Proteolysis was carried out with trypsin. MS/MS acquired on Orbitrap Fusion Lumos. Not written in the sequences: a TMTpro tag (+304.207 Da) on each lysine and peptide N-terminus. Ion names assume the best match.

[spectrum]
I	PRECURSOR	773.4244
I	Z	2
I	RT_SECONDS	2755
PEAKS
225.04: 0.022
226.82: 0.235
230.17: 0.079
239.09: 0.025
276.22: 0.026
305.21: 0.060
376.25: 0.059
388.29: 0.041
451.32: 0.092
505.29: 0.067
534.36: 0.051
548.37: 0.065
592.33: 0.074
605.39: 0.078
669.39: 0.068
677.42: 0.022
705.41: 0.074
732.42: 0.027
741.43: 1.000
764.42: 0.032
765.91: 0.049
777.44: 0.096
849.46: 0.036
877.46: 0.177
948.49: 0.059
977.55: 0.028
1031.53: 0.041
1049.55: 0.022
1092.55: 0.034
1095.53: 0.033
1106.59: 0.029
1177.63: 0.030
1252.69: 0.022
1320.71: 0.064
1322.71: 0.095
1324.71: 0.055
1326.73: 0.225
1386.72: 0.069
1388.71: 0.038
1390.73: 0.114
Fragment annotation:
  451.32 y1 +K
  669.39 y3 +AM(ox)
  376.25 b1 +A
  505.29 b2 +E
  592.33 b3 +S
  705.41 b4 +I
  877.46 b6 +GD
  948.49 b7 +A
  1095.53 b8 +M(ox)
  534.36 y2-CH4SO
  605.39 y3-CH4SO
  777.44 y5-CH4SO
  977.55 y7-CH4SO
  1106.59 y8-CH4SO
  1031.53 b8-CH4SO
  677.42 a4
  849.46 a6
  741.43 p-CH4SO++
  764.42 p-H2O++
  305.21 whole tag
Proposed sequence: AESIGDAM(ox)K 99%
Molecular formula: C53[13C]14H114N12[15N]4O22S
Matched intensity: 62%
Cleavages seen: 7 of 8
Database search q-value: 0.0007
Residues the ladder does not order: G5-D6